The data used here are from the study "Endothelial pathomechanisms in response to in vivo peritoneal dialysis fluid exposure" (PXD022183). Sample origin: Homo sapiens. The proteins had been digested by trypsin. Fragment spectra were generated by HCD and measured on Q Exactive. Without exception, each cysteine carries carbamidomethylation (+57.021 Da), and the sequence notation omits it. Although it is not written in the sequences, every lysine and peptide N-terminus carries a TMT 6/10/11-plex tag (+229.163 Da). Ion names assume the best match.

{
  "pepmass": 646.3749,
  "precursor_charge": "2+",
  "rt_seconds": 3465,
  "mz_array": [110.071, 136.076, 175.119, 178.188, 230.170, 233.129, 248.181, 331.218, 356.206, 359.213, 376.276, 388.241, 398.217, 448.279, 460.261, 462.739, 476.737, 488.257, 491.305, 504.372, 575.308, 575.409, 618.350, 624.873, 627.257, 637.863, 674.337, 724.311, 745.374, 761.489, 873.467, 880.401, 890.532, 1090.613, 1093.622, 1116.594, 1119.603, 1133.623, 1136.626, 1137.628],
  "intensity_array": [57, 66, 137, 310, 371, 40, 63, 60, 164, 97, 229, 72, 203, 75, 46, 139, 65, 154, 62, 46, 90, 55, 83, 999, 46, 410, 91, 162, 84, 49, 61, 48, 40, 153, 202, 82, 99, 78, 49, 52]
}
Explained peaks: y1 = 376.276 | parent-NH3++ = 637.863 | tag ion = 230.170
Best hit: ICEGINK, probability 60%
Neutral mass: 1290.735 Da